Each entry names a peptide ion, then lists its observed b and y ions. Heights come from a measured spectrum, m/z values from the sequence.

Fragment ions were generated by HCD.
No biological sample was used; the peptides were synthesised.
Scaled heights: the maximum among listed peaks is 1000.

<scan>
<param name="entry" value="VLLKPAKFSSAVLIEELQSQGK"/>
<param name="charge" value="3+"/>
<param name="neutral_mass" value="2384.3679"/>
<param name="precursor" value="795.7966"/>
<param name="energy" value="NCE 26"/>
<mz_array>147.113 204.134 213.160 326.244 332.193 419.225 454.339 516.272 547.283 571.850 572.814 621.384 660.367 677.926 734.469 750.524 789.410 798.990 863.511 897.592 917.999 918.453 920.053 966.525 984.082 1031.537 1142.693 1144.621 1241.762 1243.689 1314.726 1354.846 1401.758</mz_array>
<intensity_array>137 137 452 219 110 329 82 41 247 260 55 411 260 740 260 68 466 192 219 82 41 986 96 274 110 1000 219 575 96 178 55 110 41</intensity_array>
<assignment>"y1" "y2" "b2" "b3" "y3" "y4" "b4" "y9^2" "y5" "b11^2" "y10^2" "b12^2" "y6" "b13^2" "b14^2" "b7" "y7" "b15^2" "b16^2" "b8" "y17^2" "y8" "b17^2" "y18^2" "b18^2" "y9" "b11" "y10" "b12" "y11" "y12" "b13" "y13"</assignment>
</scan>

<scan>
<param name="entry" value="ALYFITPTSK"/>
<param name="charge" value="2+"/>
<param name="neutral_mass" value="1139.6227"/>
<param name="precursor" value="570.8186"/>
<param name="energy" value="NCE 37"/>
<mz_array>147.113 185.128 234.145 335.193 348.192 432.245 533.293 646.377 793.445 956.509</mz_array>
<intensity_array>80 280 230 100 100 1000 420 320 280 100</intensity_array>
<assignment>"y1" "b2" "y2" "y3" "b3" "y4" "y5" "y6" "y7" "y8"</assignment>
</scan>

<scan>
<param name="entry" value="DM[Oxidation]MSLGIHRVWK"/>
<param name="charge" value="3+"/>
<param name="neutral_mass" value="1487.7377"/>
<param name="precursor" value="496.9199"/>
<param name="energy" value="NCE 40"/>
<mz_array>147.113 263.070 333.192 363.214 419.756 432.261 448.267 504.809 548.325 588.362 613.845 725.421 838.505 895.526 1008.610 1095.642</mz_array>
<intensity_array>1000 640 260 490 250 90 610 230 590 370 230 840 170 640 120 90</intensity_array>
<assignment>"y1" "b2" "y2" "y5^2" "y6^2" "y3" "y7^2" "y8^2" "y9^2" "y4" "y10^2" "y5" "y6" "y7" "y8" "y9"</assignment>
</scan>

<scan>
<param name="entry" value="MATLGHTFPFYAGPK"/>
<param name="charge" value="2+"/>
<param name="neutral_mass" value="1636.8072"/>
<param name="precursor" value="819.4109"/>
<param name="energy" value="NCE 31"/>
<mz_array>147.113 203.085 244.166 301.187 304.133 372.224 474.238 535.287 582.795 611.297 667.848 682.356 712.345 718.372 753.891 779.409 859.413 926.477 1027.525 1103.534 1164.584 1221.605 1334.689 1337.635 1394.656</mz_array>
<intensity_array>90 290 450 590 470 390 30 230 220 400 100 80 190 170 70 1000 190 600 760 100 270 450 60 20 80</intensity_array>
<assignment>"y1" "b2" "y2" "y3" "b3" "y4" "b5" "y5" "y10^2" "b6" "y12^2" "y6" "b7" "y13^2" "y14^2" "y7" "b8" "y8" "y9" "b10" "y10" "y11" "y12" "b12" "b13"</assignment>
</scan>

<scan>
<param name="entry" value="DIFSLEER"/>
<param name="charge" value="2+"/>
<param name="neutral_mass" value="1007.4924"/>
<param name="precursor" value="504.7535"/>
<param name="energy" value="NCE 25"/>
<mz_array>175.119 229.118 304.162 376.187 390.698 433.204 463.219 546.288 633.320 780.389</mz_array>
<intensity_array>20 340 50 50 220 100 20 160 450 1000</intensity_array>
<assignment>"y1" "b2" "y2" "b3" "y6^2" "y3" "b4" "y4" "y5" "y6"</assignment>
</scan>

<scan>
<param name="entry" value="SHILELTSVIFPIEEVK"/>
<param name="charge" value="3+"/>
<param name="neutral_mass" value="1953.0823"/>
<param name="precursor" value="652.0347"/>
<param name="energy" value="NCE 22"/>
<mz_array>147.113 225.098 246.181 338.182 357.705 397.724 431.239 441.240 487.781 490.774 504.266 537.316 547.316 580.309 580.832 617.350 620.850 631.356 669.377 693.393 714.403 794.441 861.472 881.473 974.556 980.541 1073.624 1093.625 1160.656 1240.694</mz_array>
<intensity_array>30 20 20 20 240 30 320 50 80 240 20 20 370 40 20 30 70 10 10 80 1000 80 910 130 480 200 30 190 30 30</intensity_array>
<assignment>"y1" "b2" "y2" "b3" "y6^2" "b7^2" "y7^2" "b8^2" "y8^2" "b9^2" "y4" "y9^2" "b10^2" "b5" "y10^2" "y5" "b11^2" "y11^2" "b12^2" "b6" "y6" "b7" "y7" "b8" "y8" "b9" "y9" "b10" "y10" "b11"</assignment>
</scan>